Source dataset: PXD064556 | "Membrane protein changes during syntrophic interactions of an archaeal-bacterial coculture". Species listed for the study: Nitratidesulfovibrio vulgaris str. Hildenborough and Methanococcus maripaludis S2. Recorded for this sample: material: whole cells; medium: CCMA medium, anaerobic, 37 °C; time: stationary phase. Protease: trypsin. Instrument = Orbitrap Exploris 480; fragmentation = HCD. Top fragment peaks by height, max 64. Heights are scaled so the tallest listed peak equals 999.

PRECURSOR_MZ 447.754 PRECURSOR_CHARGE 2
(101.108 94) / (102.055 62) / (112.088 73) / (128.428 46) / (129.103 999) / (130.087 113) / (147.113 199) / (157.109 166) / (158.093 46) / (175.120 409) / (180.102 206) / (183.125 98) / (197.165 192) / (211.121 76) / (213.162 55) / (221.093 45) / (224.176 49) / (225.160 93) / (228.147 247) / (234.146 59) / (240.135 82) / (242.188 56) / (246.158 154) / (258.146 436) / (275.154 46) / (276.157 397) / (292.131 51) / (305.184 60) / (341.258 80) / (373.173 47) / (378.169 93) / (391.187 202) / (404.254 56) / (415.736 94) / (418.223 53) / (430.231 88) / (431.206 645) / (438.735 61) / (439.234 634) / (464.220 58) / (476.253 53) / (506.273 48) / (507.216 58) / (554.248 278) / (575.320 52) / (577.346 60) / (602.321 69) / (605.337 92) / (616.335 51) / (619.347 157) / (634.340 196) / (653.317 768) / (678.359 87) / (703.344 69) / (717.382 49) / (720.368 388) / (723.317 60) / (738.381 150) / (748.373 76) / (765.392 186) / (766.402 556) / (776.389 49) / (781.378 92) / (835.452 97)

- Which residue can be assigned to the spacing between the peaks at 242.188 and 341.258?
  A residue mass of 99.068, that of valine (V), matches the observed gap of 99.070.

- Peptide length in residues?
  7 amino acid residues.

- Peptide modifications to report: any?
  No modification to report.

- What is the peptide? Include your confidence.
  * KIVYDEK [99%]

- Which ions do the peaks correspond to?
  y1-H2O+ = 129.103 | y5+ = 653.317 | p-NH3++ = 439.234 | y6+ = 766.402 | y2-H2O+ = 258.146 | y2+ = 276.157 | y4+ = 554.248 | y3+ = 391.187 | y1+ = 147.113 | b5+ = 619.347 | y1-NH3+ = 130.087 | a1+ = 101.108 | VYD internal = 378.169 | b2-NH3+ = 225.160 | b3+ = 341.258 | b5-NH3+ = 602.321 | Imm-E = 102.055 | b2+ = 242.188 | IV internal = 213.162 | b2-H2O+ = 224.176 | y3-H2O+ = 373.173

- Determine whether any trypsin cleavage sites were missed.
  1, namely after K1.

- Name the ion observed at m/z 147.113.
  At m/z 147.113: y1+, corresponding to the last residue (K), charge 1+.

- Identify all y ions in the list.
  y1, y2, y3, y4, y5 and y6.

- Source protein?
  Phosphoenolpyruvate synthase (DVU_1833, Q72B07, Nitratidesulfovibrio vulgaris), residues 365 to 371.